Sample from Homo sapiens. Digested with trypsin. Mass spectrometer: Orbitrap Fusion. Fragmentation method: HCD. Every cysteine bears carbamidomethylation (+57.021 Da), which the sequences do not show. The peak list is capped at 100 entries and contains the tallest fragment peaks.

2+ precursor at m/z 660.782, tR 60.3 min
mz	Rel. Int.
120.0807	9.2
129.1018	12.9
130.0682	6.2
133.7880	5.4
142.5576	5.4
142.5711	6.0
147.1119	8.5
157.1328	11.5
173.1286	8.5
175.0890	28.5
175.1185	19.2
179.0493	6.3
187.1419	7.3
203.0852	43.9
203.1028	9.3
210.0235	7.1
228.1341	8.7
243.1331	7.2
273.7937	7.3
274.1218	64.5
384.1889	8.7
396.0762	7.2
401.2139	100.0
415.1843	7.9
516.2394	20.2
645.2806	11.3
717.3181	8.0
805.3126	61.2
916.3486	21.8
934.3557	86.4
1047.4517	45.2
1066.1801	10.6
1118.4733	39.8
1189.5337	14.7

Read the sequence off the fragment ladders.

The precursor's neutral mass is 1319.549 Da, given m/z 660.782 and charge 2+.

y series from the C-terminal end, starting value H2O + H+ (19.018):
y1 175.1185: +156.1007 = R
y3 401.2139: +226.0954 = perhaps E + P (order unknown)
y5 645.2806: +244.0667 = perhaps D + E (order unknown)
y7 934.3557: +289.0751 = perhaps C(+57.02) + E (order unknown)
y8 1047.4517: +113.0960 = L/I
y9 1118.4733: +71.0216 = A
Step from the final y ion to the whole peptide (MH+): 202.08 = perhaps A + M, or T + T (order unknown)

Starting from a proton (1.007), the b series reads from the N-terminus:
b2 203.0852: +202.0779 = perhaps A + M, or D + S, or T + T (order unknown)
b3 274.1218: +71.0366 = A
b5 516.2394: +242.1176 = perhaps E + L/I, or N + Q (order unknown)
b7 805.3126: +289.0732 = perhaps C(+57.02) + E (order unknown)

b 516.2394 plus y 934.3557 differs from the neutral mass plus two protons by 129.03 = E
b 516.2394 plus y 645.2806 differs from the neutral mass plus two protons by 160.04 = C(+57.02)
b 805.3126 plus y 645.2806 differs from the neutral mass plus two protons by 129.03 = E
b 805.3126 plus y 401.2139 differs from the neutral mass plus two protons by 115.04 = D

The steps fix [gap 202.0779]ALECED[gap 226.0954]R, where a mass stands for residues that they leave open. Read L as L or I.

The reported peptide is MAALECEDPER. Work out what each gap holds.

- MA: calculated 202.078, observed 202.0779
- PE: calculated 226.095, observed 226.0954
The peptide's calculated mass is 1319.549 Da.

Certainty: near certain, 99%
Assignments:
a2 175.09
y1 175.12
b2 203.09
int. LE 243.13
b3 274.12
y3-NH3 384.19
y3 401.21
b5 516.24
y5 645.28
b7 805.31
y7-H2O 916.35
y7 934.36
y8 1047.45
y9 1118.47
y10 1189.53